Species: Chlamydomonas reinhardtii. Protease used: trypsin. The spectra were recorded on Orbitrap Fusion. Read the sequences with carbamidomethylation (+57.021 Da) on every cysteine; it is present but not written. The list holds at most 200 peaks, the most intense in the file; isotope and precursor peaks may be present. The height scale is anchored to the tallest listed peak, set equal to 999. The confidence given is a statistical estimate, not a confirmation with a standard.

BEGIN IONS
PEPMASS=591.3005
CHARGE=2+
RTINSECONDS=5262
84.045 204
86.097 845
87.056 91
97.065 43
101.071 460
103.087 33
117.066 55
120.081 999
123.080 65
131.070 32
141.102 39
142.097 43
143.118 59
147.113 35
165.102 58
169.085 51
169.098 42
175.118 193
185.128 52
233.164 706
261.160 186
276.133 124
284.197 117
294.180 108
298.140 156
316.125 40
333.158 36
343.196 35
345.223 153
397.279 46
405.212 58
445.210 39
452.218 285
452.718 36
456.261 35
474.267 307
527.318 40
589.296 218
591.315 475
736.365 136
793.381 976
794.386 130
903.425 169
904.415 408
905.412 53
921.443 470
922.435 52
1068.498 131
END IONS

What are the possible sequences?
LFQGFDEAVR
Chance of being right: 99%

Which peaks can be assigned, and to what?
84.045 immonium E-H2O, 86.097 immonium L/I, 101.071 immonium Q, 120.081 immonium F, 175.118 y1, 233.164 a2, 261.160 b2, 276.133 internal FQ, 333.158 internal FQG, 345.223 y3, 452.218 y8-H2O^2, 452.718 y8-H2O^2 iso1, 456.261 y4-H2O, 474.267 y4, 589.296 y5, 736.365 y6, 793.381 y7, 794.386 y7 iso1, 903.425 y8-H2O, 904.415 y8-NH3, 905.412 y8-NH3 iso1, 921.443 y8, 1068.498 y9

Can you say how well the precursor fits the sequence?
-1.0 ppm, based on a calculated m/z of 591.3011.

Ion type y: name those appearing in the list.
y1, y3, y4, y5, y6, y7, y8 and y9.

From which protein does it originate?
peptidylprolyl isomerase (CHLRE_16g673953v5, A0A2K3CVS8), residues 69 to 78.

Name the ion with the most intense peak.
m/z 120.081: immonium F, the immonium ion of phenylalanine.